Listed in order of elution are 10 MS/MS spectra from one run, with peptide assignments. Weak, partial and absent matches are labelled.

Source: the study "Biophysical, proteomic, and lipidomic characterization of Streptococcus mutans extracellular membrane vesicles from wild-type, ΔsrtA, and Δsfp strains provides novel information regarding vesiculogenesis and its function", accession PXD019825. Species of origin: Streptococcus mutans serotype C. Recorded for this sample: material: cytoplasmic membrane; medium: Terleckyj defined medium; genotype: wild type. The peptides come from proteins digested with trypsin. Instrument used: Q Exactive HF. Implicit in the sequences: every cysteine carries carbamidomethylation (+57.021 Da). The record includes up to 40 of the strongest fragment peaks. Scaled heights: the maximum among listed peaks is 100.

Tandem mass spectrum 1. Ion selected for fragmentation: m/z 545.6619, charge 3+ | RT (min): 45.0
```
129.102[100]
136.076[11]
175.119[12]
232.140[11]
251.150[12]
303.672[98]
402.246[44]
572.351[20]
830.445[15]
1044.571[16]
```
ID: VKLLHTLNGSGLAVGR (prob. 90%)
Elemental formula: C72H127N23O20
Explained intensity: 35%
Measured neutral mass: 1633.964 Da
Peak assignments: 175.119: y(1), 232.140: y(2), 402.246: y(4), 572.351: y(6), 830.445: y(9), 1044.571: y(11)

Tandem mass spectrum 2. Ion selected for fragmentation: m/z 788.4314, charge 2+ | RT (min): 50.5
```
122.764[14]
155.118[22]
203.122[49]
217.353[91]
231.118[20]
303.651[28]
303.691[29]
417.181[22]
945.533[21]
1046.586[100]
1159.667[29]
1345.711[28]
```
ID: VMGEITAEKLETVR (prob. 90%)
Elemental formula: C67H118N18O23S
Explained intensity: 59%
Measured neutral mass: 1574.848 Da
Peak assignments: 203.122: a(2), 231.118: b(2), 417.181: b(4), 945.533: y(8), 1046.586: y(9), 1159.667: y(10), 1345.711: y(12)

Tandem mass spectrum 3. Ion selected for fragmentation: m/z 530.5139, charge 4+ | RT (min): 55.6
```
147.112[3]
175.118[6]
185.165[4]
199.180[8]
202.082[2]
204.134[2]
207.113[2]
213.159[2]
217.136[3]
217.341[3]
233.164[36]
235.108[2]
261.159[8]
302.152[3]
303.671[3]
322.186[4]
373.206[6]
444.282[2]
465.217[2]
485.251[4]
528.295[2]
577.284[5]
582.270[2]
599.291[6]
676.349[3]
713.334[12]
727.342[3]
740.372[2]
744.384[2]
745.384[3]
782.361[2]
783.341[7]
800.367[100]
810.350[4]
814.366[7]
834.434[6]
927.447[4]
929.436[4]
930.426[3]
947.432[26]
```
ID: KMM[Oxidation]GLVSQGMILSAEHADGK (prob. 45%); alternatively KM[Oxidation]MGLVSQGMILSAEHADGK (prob. 40%)
The peaks do not settle the modification site.
Measured neutral mass: 2118.026 Da
Peak assignments under the best match: 147.112: y(1), 204.134: y(2), 577.284: b(5), 676.349: b(6), 713.334: y(14)-H2O^2, 727.342: y(7), 745.384: b(7)-H2O, 814.366: y(8), 927.447: y(9)
Further peaks fit a co-eluting peptide: LFSNNYFR (2+, m/z 530.76): 175.118: y(1), 261.159: b(2), 322.186: y(2), 485.251: y(3), 599.291: y(4), 800.367: y(6), 947.432: y(7)

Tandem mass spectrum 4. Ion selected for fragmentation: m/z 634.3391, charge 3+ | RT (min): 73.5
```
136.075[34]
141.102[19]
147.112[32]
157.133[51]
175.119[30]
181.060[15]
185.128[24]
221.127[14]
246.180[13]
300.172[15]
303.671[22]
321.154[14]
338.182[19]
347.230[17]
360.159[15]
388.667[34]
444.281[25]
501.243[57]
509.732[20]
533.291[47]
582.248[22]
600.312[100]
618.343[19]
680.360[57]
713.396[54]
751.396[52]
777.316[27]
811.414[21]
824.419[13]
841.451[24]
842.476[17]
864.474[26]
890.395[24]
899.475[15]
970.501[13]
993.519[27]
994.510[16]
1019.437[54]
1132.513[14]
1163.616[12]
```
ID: LAAQENLTEAEITAVAEK (prob. 80%)
Measured neutral mass: 1899.995 Da
Peak assignments: 147.112: y(1), 157.133: a(2), 185.128: b(2), 618.343: y(6), 824.419: b(8)-NH3
Further peaks fit a co-eluting peptide: QNLEDHGIELAFGETVK (3+, m/z 633.99): 246.180: y(2), 347.230: y(3), 533.291: y(5), 680.360: y(6), 751.396: y(7), 993.519: y(9)

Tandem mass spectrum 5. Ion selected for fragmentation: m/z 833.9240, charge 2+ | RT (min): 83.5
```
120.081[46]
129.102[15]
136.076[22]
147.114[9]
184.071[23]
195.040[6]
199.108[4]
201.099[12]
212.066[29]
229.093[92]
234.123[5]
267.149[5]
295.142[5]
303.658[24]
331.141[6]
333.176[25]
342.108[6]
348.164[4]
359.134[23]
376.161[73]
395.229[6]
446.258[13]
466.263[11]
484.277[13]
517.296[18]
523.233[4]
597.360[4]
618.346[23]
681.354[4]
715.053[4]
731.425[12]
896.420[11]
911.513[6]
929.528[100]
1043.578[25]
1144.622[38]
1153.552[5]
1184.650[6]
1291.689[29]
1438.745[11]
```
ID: NNFFTNPTLTAIGEK (prob. 99%)
Elemental formula: C75H115N19O24
Explained intensity: 82%
Measured neutral mass: 1665.833 Da
Peak assignments: 120.081: F immonium, 129.102: y(1)-H2O, 147.114: y(1), 199.108: internal PT, 201.099: a(2), 212.066: b(2)-NH3, 229.093: b(2), 267.149: internal FF-CO, 295.142: internal FF, 333.176: y(3), 348.164: a(3), 359.134: b(3)-NH3, 376.161: b(3), 446.258: y(4), 484.277: internal PTLTA, 517.296: y(5), 523.233: b(4), 597.360: internal PTLTAI, 618.346: y(6), 731.425: y(7), 911.513: y(9)-H2O, 929.528: y(9), 1043.578: y(10), 1144.622: y(11), 1291.689: y(12), 1438.745: y(13)

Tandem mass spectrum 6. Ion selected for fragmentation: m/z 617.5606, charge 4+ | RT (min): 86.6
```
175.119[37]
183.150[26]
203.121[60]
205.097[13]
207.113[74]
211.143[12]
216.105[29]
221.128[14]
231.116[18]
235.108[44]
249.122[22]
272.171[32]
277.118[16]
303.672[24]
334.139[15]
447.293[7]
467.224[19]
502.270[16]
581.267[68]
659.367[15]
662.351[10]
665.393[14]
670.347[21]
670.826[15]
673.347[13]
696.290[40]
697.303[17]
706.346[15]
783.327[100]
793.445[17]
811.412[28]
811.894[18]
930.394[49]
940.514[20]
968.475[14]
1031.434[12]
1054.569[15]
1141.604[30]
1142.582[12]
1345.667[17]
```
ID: SFLKKEDALFGSLTFSDNYER (prob. 90%)
Elemental formula: C112H167N27O36
Explained intensity: 48%
Measured neutral mass: 2466.213 Da
Peak assignments: 175.119: y(1), 205.097: internal FG, 207.113: a(2), 221.128: internal TF-CO, 235.108: b(2), 249.122: internal TF, 467.224: y(3), 581.267: y(4), 662.351: b(12)^2, 696.290: y(5), 783.327: y(6), 930.394: y(7), 1031.434: y(8)

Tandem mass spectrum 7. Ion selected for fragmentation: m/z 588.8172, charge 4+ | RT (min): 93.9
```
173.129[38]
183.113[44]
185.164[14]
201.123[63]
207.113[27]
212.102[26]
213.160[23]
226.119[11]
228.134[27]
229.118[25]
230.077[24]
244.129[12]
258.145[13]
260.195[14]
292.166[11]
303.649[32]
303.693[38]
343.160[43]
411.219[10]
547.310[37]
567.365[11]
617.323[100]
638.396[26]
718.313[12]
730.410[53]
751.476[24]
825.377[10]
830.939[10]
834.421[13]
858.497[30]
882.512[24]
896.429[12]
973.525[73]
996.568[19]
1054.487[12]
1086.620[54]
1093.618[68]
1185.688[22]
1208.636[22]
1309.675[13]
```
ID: ISAYKEEFQAVIDKIGNGLEK (prob. 90%)
Elemental formula: C106H170N26O34
Explained intensity: 51%
Measured neutral mass: 2351.240 Da
Peak assignments: 173.129: a(2), 183.113: b(2)-H2O, 185.164: internal VI-CO, 201.123: b(2), 213.160: internal VI, 229.118: internal ID, 244.129: internal DK, 258.145: y(2)-H2O, 292.166: internal YK, 617.323: y(6), 730.410: y(7), 830.939: y(15)^2, 858.497: y(8), 973.525: y(9), 1086.620: y(10), 1185.688: y(11)

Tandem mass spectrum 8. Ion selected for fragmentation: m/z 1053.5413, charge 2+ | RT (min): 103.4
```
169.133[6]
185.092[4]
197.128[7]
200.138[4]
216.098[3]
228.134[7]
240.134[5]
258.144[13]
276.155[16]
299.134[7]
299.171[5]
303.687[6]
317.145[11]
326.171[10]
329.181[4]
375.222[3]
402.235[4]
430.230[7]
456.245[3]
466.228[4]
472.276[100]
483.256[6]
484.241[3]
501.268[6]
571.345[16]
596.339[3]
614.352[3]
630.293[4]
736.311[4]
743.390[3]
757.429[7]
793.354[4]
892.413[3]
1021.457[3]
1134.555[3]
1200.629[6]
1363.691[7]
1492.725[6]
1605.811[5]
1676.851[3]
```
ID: TTNLALEYSDQLWVPVEK (prob. 99%)
Elemental formula: C96H148N22O31
Explained intensity: 88%
Measured neutral mass: 2105.068 Da
Peak assignments: 169.133: internal VP-CO, 185.092: b(2)-H2O, 197.128: internal VP, 200.138: internal NL-CO, 216.098: internal TN, 228.134: internal NL, 258.144: y(2)-H2O, 276.155: y(2), 299.134: b(3)-H2O, 299.171: internal NLA, 317.145: b(3), 326.171: internal PVE, 329.181: internal TNL, 375.222: y(3), 402.235: a(4), 430.230: b(4), 472.276: y(4), 483.256: b(5)-H2O, 484.241: b(5)-NH3, 501.268: b(5), 571.345: y(5), 596.339: b(6)-H2O, 614.352: b(6), 743.390: b(7), 757.429: y(6), 1200.629: y(10), 1363.691: y(11), 1492.725: y(12), 1605.811: y(13), 1676.851: y(14)

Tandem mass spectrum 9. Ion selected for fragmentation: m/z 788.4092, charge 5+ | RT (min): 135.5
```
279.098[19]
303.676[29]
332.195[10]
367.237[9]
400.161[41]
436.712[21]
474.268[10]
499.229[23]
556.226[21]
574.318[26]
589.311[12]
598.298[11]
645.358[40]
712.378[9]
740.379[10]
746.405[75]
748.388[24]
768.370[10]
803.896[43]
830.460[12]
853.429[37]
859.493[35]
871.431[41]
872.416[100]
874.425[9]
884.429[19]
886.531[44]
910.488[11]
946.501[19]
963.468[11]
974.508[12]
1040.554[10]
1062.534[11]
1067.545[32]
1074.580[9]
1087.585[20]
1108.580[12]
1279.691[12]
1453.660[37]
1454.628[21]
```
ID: FDHVVLSELHVSDQVVNEAFDKIDKDVLTALENAK (prob. 90%)
Elemental formula: C175H277N45O58
Explained intensity: 44%
Measured neutral mass: 3937.010 Da
Peak assignments: 332.195: y(3), 400.161: b(3), 499.229: b(4), 574.318: y(5), 589.311: b(10)^2, 598.298: b(5), 645.358: y(6), 746.405: y(7), 803.896: b(14)^2, 853.429: b(15)^2, 859.493: y(8), 910.488: y(16)^2, 1040.554: b(9), 1067.545: y(19)^2, 1108.580: y(20)-NH3^2

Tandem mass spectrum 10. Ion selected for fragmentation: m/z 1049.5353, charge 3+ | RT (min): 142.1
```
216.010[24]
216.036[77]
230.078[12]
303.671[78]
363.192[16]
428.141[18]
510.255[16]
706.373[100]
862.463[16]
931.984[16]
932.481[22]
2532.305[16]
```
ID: NDSELELAALLDPFAAEKEIDGVPVFTDK (prob. 60%)
Measured neutral mass: 3145.584 Da
Peak assignments: 230.078: b(2), 363.192: y(3), 428.141: b(4)-H2O, 510.255: y(4), 706.373: y(6), 862.463: y(8), 931.984: y(17)^2, 932.481: y(17)^2 iso1